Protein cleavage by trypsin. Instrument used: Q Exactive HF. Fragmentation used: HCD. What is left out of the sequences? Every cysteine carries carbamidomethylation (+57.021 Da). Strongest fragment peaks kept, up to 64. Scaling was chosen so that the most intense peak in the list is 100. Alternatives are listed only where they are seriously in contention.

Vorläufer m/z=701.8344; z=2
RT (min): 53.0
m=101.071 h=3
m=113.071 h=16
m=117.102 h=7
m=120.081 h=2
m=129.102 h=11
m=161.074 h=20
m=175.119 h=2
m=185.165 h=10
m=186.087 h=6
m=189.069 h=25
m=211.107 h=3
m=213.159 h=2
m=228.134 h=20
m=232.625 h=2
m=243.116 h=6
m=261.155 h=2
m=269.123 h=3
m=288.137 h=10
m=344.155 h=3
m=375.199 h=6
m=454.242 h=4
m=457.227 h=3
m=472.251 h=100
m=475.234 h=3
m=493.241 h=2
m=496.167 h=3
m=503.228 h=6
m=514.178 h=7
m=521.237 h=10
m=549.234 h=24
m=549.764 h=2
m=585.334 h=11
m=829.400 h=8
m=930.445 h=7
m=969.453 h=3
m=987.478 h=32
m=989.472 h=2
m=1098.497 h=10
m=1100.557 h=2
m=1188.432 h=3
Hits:
  GMVQGTEDIPGGGGK	secure
Mods: none
Calculated mass: 1401.6558 Da
Precursor mass error: -1.1 ppm
Share of listed intensity explained: 69%
Bond coverage: 9 of 14
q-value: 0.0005
Precursor neutral mass: 1401.654 Da
Stretches of unproven order: G1-M2, E7-D8, G13-K15
Fragment annotation:
mz,ion
472.251,y6
987.478,y11
189.069,b2
228.134,internal-VQ
161.074,a2
129.102,y1-H2O
585.334,y7
288.137,b3
1098.497,y12-NH3
829.400,y9
930.445,y10
375.199,y5
186.087,internal-QG
101.071,imm. Q
269.123,internal-PGGG
261.155,y3